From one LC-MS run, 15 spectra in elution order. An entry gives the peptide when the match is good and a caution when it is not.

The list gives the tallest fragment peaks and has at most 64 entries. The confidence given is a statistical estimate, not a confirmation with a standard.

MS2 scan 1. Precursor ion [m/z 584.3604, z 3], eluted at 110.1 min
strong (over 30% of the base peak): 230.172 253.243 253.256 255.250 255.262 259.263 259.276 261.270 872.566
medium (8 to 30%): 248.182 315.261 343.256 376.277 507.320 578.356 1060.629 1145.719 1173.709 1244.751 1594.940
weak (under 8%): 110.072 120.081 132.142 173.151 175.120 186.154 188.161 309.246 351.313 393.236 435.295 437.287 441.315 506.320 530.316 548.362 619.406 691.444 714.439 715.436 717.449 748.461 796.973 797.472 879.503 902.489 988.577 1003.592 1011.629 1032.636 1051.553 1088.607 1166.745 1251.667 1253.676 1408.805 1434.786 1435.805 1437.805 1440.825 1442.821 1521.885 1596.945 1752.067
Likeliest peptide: (tmt)-IK(tmt)GDMGLAMK(tmt)
Confidence: confident
Close rivals: -
Fragment ions:
  230.172 tag ion
  315.261 a1
  343.256 b1
  376.277 y1
  507.320 y2
  578.356 y3
  691.444 y4
  748.461 y5
  872.566 b4
  879.503 y6
  1032.636 a6
  1051.553 y8
  1060.629 b6
  1145.719 a7
  1173.709 b7
  1244.751 b8
  1408.805 y9

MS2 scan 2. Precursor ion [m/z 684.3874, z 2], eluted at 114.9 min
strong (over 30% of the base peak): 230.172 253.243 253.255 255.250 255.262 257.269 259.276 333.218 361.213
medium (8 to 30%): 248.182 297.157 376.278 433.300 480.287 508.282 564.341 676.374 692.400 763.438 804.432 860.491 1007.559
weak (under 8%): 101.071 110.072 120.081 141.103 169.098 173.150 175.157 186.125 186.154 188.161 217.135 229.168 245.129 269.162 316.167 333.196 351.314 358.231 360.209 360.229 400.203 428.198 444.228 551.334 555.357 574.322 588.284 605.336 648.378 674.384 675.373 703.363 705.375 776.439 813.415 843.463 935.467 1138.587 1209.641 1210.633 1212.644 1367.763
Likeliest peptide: (tmt)-MFPAQMGK(tmt)
Confidence: confident
Close rivals: -
Fragment ions:
  101.071 immonium Q
  120.081 immonium F
  230.172 tag ion
  297.157 internal PAQ
  316.167 internal FPA
  333.218 a1
  361.213 b1
  376.278 y1
  428.198 internal PAQM
  433.300 y2
  444.228 internal FPAQ
  480.287 a2
  508.282 b2
  564.341 y3
  605.336 b3
  648.378 a4
  676.374 b4
  692.400 y4
  763.438 y5
  776.439 a5
  804.432 b5
  843.463 y6-NH3
  860.491 y6
  935.467 b6
  1007.559 y7
  1367.763 parent

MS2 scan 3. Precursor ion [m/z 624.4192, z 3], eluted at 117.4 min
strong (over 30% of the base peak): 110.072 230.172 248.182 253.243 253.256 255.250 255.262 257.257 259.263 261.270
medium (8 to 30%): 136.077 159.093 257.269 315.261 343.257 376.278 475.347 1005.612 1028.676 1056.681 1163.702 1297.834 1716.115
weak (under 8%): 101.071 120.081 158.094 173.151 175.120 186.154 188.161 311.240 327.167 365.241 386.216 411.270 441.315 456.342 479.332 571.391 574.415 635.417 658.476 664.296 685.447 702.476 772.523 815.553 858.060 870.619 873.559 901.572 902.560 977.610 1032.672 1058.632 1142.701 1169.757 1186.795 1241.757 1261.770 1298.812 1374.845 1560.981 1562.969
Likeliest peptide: (tmt)-ILK(tmt)NELQVVK(tmt)
Confidence: fairly confident
Close rivals: -
Fragment ions:
  101.071 immonium Q
  230.172 tag ion
  315.261 a1
  343.257 b1
  376.278 y1
  456.342 b2
  475.347 y2
  574.415 y3
  685.447 y4-NH3
  702.476 y4
  815.553 y5
  1056.681 b5
  1058.632 y7
  1169.757 b6
  1297.834 b7

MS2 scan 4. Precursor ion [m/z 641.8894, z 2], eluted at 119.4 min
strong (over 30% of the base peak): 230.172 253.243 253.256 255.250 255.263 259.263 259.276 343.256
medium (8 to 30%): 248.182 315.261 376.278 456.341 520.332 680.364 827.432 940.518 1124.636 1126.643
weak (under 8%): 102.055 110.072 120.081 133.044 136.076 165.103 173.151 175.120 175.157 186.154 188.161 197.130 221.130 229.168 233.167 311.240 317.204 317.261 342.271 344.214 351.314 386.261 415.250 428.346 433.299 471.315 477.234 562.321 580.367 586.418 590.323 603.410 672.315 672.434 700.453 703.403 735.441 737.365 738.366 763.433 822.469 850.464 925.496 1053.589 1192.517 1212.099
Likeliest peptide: (tmt)-LIFC(cam)SGK(tmt)
Confidence: confident
Close rivals: -
Fragment ions:
  120.081 immonium F
  133.044 immonium C(cam)
  230.172 tag ion
  315.261 a1
  343.256 b1
  376.278 y1
  428.346 a2
  433.299 y2
  456.341 b2
  520.332 y3
  603.410 b3
  680.364 y4
  827.432 y5
  940.518 y6

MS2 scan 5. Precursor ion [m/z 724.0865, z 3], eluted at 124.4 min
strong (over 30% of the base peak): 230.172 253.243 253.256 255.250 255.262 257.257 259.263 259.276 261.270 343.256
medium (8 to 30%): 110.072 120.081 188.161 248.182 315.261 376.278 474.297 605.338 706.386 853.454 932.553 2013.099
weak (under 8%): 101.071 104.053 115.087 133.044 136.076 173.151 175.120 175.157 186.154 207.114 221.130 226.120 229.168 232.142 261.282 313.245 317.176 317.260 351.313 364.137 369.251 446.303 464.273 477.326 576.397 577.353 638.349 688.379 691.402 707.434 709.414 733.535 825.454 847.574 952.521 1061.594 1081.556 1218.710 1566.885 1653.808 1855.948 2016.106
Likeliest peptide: (tmt)-LMMTFVENQNK(tmt)K(tmt)
Confidence: confident
Close rivals: -
Fragment ions:
  101.071 immonium Q
  104.053 immonium M
  120.081 immonium F
  230.172 tag ion
  315.261 a1
  343.256 b1
  376.278 y1
  446.303 a2
  474.297 b2
  605.338 b3
  688.379 b4-H2O
  706.386 b4
  733.535 y2
  825.454 a5
  847.574 y3
  853.454 b5
  952.521 b6
  1081.556 b7
  1218.710 y6

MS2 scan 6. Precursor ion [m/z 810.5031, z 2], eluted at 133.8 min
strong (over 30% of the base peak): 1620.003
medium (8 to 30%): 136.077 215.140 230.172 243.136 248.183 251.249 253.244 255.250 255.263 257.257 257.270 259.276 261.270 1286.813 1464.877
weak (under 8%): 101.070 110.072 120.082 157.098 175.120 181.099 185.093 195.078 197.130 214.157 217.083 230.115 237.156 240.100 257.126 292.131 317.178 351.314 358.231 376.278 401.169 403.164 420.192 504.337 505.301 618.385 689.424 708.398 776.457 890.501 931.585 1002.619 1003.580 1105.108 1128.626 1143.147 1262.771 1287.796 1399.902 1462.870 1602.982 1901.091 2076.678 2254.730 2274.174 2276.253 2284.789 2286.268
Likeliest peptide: (tmt)-QFLASNLIQK(tmt)
Confidence: fairly confident
Close rivals: -
Fragment ions:
  101.070 immonium Q
  120.082 immonium F
  230.172 tag ion
  358.231 b1
  376.278 y1
  504.337 y2
  505.301 b2
  618.385 b3
  689.424 b4
  776.457 b5
  890.501 b6
  931.585 y6
  1002.619 y7
  1003.580 b7
  1262.771 y9
  1620.003 parent

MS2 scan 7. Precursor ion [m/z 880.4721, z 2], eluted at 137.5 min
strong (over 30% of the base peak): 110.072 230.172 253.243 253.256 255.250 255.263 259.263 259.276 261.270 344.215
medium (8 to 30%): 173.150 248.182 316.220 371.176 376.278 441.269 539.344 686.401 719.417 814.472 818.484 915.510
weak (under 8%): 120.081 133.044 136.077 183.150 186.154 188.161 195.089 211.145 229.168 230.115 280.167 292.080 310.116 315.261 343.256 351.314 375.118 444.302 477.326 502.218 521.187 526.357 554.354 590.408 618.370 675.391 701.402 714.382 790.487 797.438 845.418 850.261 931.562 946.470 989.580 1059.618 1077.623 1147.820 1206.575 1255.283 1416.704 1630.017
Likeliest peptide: (tmt)-NPLC(cam)MTQFYK(tmt)
Confidence: confident
Close rivals: -
Fragment ions:
  120.081 immonium F
  133.044 immonium C(cam)
  136.077 immonium Y
  230.172 tag ion
  316.220 a1
  344.215 b1
  376.278 y1
  441.269 b2
  526.357 a3
  539.344 y2
  554.354 b3
  686.401 y3
  714.382 b4
  797.438 y4-NH3
  814.472 y4
  845.418 b5
  915.510 y5
  946.470 b6
  1206.575 y7
  1416.704 y9

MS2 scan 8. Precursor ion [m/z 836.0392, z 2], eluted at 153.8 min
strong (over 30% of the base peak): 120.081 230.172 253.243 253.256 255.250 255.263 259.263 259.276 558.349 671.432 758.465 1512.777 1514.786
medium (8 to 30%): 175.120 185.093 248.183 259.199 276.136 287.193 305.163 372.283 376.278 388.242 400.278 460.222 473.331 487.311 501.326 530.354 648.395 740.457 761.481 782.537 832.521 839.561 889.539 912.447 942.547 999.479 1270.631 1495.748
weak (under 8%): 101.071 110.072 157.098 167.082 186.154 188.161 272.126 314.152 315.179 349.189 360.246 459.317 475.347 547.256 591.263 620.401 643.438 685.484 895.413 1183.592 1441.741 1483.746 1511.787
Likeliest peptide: (tmt)-GTIFLAGPPLVK(tmt)
Confidence: confident
Close rivals: -
Fragment ions:
  120.081 immonium F
  230.172 tag ion
  259.199 a1
  287.193 b1
  360.246 a2
  376.278 y1
  388.242 b2
  473.331 a3
  475.347 y2
  501.326 b3
  620.401 a4
  648.395 b4
  685.484 y4
  761.481 b5
  782.537 y5
  832.521 b6
  839.561 y6
  889.539 b7
Likely interfering peptide: (tmt)-GLSAISPSFQMFR, 2+, precursor 835.46. Ions: y1 175.120, b2 400.278, b3 487.311, b4 558.349, b5 671.432, b6 758.465, y7 912.447, b8 942.547, y8 999.479, y11 1270.631

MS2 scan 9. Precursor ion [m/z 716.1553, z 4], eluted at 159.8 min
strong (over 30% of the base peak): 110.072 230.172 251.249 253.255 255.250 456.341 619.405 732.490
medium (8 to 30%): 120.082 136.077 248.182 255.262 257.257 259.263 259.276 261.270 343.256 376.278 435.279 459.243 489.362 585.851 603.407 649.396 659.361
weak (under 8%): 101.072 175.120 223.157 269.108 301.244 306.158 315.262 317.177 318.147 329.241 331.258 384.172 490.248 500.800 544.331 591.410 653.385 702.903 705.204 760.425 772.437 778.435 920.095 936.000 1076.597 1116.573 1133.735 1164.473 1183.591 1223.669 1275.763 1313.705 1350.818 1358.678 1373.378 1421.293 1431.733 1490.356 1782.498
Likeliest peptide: (tmt)-LLYIHMLGYPAHFGQLEC(cam)LK(tmt)
Confidence: fairly confident
Close rivals: -
Fragment ions:
  101.072 immonium Q
  110.072 immonium H
  120.082 immonium F
  136.077 immonium Y
  230.172 tag ion
  269.108 internal HM
  306.158 internal PAH
  315.262 a1
  318.147 internal GYP
  343.256 b1
  376.278 y1
  435.279 b5++
  456.341 b2
  489.362 y2
  500.800 b6++
  585.851 b8++
  591.410 a3
  619.405 b3
  649.396 y3
  732.490 b4
  760.425 y4-H2O
  778.435 y4
  1076.597 y7
  1223.669 y8

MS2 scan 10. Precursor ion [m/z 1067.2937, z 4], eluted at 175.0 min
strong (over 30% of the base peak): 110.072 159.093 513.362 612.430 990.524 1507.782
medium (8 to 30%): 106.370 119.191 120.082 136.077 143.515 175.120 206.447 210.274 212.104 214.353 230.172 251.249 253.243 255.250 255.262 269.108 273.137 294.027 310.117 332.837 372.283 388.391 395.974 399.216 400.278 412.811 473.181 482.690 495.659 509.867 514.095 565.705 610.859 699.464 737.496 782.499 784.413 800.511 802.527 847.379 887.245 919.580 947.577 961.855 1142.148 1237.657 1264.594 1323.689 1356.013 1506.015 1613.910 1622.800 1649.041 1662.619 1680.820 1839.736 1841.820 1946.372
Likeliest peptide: (tmt)-GLIVSTFPNWMHYGQLNVYHGDPSSFVTEQTVGLSR
Confidence: fairly confident
Close rivals: -
Fragment ions:
  110.072 immonium H
  120.082 immonium F
  136.077 immonium Y
  159.093 immonium W
  175.120 y1
  212.104 internal PN
  230.172 tag ion
  269.108 internal MH
  310.117 internal HGD
  372.283 a2
  400.278 b2
  473.181 internal YHGD
  513.362 b3
  612.430 b4
  699.464 b5
  782.499 b6-H2O
  800.511 b6
  919.580 a7
  947.577 b7
  990.524 y9
  1323.689 y12
  1507.782 y14
  1622.800 y15
  1680.820 b28-NH3++

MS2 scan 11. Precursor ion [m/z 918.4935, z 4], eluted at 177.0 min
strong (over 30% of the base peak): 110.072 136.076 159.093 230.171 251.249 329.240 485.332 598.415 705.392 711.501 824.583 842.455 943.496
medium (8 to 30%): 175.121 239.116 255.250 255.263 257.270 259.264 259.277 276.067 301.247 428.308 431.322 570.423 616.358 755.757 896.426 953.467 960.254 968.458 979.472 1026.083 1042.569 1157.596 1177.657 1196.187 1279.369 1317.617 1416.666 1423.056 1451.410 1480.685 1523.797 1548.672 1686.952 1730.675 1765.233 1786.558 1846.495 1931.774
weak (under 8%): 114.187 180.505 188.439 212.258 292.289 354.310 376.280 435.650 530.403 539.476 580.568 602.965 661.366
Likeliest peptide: (tmt)-VVGILLWAPNIRDDGQTLYC(cam)DVTHTQTLSR
Confidence: fairly confident
Close rivals: -
Fragment ions:
  110.072 immonium H
  136.076 immonium Y
  159.093 immonium W
  175.121 y1
  230.171 tag ion
  239.116 internal TH
  276.067 internal C(cam)D
  301.247 a1
  329.240 b1
  428.308 b2
  485.332 b3
  570.423 a4
  598.415 b4
  705.392 y6
  711.501 b5
  824.583 b6
  842.455 y7
  943.496 y8
  1042.569 y9
  1157.596 y10
  1177.657 b19++
  1317.617 y11
  1480.685 y12

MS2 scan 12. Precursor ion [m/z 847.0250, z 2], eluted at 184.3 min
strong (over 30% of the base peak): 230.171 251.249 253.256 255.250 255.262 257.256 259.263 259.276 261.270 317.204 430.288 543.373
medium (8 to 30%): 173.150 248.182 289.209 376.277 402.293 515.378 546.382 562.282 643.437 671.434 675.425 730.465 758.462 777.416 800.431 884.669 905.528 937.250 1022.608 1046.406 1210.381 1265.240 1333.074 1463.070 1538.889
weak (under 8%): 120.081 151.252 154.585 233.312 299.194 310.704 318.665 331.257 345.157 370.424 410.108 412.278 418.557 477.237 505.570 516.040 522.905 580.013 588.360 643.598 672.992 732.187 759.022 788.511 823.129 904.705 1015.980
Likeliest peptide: (tmt)-SLLQSFIEGIK(tmt)
Confidence: confident
Close rivals: -
Fragment ions:
  120.081 immonium F
  230.171 tag ion
  289.209 a1
  317.204 b1
  376.277 y1
  402.293 a2
  412.278 b2-H2O
  430.288 b2
  477.237 internal SFIE
  515.378 a3
  543.373 b3
  546.382 y3
  643.437 a4
  671.434 b4
  675.425 y4
  730.465 a5
  758.462 b5
  788.511 y5
  905.528 b6
  1022.608 y7

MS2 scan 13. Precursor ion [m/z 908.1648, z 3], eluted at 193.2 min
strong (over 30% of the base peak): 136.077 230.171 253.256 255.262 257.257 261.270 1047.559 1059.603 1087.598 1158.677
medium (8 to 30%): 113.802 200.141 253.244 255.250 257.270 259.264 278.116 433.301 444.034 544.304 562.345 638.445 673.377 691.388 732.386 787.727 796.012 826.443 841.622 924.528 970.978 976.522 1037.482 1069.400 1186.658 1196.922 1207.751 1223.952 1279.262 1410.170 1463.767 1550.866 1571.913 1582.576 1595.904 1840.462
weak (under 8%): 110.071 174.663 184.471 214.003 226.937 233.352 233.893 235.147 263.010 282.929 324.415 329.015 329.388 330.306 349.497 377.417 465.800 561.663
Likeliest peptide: (tmt)-RFFPFYVYNIVAGLDEEGK(tmt)
Confidence: confident
Close rivals: -
Fragment ions:
  136.077 immonium Y
  230.171 tag ion
  433.301 y2
  544.304 b6++
  562.345 y3
  673.377 y4-H2O
  691.388 y4
  732.386 b9++
  924.528 b5
  976.522 y7
  1047.559 y8
  1059.603 a6
  1087.598 b6
  1158.677 a7
  1186.658 b7
  1463.767 b9

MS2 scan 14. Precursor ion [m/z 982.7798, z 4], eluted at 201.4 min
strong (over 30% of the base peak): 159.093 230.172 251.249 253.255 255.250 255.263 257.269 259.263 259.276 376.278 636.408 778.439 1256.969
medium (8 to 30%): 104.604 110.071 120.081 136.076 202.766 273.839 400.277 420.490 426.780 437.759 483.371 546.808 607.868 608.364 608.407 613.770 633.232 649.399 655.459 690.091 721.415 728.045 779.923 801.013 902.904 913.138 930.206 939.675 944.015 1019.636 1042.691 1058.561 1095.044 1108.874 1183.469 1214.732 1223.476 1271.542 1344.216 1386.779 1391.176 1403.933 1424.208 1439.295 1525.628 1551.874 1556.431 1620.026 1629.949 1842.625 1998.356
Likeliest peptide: (tmt)-AVVHTHLLNPEWLVNYFGSLSVEDSLEC(cam)LK(tmt)
Confidence: fairly confident
Close rivals: -
Fragment ions:
  110.071 immonium H
  120.081 immonium F
  136.076 immonium Y
  159.093 immonium W
  230.172 tag ion
  376.278 y1
  400.277 b2
  437.759 b6++
  607.868 b9++
  636.408 b4
  649.399 y3
  778.439 y4
  1095.044 y17++
  1214.732 b9

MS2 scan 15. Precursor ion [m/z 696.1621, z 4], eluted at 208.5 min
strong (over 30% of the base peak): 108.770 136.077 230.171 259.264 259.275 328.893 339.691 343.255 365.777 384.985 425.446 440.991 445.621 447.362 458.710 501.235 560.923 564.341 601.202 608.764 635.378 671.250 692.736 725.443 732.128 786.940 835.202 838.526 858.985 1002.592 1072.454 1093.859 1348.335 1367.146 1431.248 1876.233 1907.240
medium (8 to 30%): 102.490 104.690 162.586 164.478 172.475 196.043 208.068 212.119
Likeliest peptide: (tmt)-IVAPDLYVAVGISGAIQHLAGMK(tmt)
Confidence: tentative
Close rivals: -
Fragment ions:
  136.077 immonium Y
  230.171 tag ion
  343.255 b1
  564.341 y3
  635.378 y4
  725.443 b5
  838.526 b6

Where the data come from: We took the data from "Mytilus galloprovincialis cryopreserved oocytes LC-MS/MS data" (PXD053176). The sample was obtained from Mytilus galloprovincialis. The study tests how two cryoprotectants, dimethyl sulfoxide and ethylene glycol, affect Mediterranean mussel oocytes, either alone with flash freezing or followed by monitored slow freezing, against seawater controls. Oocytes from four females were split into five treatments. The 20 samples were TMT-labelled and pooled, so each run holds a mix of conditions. Protein extraction, acetone precipitation, TCEP reduction, iodoacetamide alkylation, trypsin digestion, TMT10plex labelling, multiplexing and pre-fractionation into 8 fractions; LC-ESI-MS/MS on an LTQ Orbitrap Elite. enzyme=trypsin. The instrument was LTQ Orbitrap Elite.